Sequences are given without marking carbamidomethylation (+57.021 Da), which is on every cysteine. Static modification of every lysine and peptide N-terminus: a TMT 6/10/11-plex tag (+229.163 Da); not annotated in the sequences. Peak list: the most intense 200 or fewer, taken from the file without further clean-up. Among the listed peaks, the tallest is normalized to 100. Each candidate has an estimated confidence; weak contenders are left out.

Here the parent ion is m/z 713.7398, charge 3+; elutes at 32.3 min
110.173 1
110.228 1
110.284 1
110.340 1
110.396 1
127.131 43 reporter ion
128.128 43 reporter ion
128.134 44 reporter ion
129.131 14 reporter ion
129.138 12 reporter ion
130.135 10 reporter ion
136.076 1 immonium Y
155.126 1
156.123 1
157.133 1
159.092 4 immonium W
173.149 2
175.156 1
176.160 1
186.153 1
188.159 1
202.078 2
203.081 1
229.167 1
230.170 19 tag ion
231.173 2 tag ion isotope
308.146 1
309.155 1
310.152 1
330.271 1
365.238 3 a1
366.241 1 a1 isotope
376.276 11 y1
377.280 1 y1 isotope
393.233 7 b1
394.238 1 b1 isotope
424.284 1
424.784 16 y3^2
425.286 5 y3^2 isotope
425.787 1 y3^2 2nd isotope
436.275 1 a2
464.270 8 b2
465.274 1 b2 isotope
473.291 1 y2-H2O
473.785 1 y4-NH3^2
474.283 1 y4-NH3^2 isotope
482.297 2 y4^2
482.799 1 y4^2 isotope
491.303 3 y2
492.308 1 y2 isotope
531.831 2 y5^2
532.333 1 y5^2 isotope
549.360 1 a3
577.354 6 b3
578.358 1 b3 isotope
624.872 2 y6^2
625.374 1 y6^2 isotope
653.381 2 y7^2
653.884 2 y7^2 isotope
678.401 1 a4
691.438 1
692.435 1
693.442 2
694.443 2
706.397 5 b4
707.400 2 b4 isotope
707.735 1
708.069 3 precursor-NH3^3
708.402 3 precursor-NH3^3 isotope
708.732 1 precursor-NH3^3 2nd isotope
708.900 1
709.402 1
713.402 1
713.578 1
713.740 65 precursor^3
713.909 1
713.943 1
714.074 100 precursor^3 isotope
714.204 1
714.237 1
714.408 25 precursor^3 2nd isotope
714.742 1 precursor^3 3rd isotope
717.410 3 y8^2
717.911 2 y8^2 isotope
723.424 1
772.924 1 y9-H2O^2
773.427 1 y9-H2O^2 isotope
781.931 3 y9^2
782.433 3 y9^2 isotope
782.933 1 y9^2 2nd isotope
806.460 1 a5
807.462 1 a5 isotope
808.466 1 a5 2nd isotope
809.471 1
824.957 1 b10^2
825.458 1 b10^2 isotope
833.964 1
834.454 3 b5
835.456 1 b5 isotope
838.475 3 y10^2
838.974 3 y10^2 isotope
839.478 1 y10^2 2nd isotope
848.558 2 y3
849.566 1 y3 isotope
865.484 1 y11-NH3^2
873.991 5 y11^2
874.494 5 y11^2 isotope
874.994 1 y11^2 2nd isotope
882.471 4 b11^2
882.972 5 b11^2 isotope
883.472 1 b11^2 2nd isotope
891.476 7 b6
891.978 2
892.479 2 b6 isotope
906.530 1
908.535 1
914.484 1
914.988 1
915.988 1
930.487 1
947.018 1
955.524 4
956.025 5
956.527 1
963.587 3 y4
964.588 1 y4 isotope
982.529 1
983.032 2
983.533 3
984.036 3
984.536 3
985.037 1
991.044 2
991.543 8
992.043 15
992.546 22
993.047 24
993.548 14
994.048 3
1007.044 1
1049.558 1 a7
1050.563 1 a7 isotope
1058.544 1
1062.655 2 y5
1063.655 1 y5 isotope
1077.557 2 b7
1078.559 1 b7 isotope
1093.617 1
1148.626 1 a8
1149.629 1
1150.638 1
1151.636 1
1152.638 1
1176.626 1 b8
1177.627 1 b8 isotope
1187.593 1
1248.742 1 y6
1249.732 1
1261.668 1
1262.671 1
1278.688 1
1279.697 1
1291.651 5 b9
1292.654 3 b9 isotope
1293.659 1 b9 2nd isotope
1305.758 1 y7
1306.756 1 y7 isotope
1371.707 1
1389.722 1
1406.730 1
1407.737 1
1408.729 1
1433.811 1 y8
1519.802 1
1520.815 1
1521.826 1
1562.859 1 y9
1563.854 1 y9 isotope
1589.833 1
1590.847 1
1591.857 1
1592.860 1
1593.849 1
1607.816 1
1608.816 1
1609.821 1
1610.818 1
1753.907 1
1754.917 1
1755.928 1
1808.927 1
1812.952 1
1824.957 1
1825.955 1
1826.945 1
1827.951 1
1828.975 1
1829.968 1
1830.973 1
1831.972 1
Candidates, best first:
1. YAIEQGWVDKDK (99%)
Calculated mass: 2138.1980 Da
Bonds covered: 11 of 11
From protein: S9 family peptidase (EU348_09810, A0A411DM74)
Measured neutral mass: 2138.198 Da

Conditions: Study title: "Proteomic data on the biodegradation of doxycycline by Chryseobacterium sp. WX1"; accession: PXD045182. This one is from Chryseobacterium sp. P567. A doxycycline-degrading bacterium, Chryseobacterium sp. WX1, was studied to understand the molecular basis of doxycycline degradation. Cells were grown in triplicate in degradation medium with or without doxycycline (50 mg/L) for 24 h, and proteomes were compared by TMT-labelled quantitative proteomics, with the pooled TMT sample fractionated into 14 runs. The sample: strain: WX1; material: cells; time: 24 h; medium: doxycycline degradation medium. The protease used was trypsin. Fragmentation was carried out by HCD, with Orbitrap Exploris 480 as the instrument.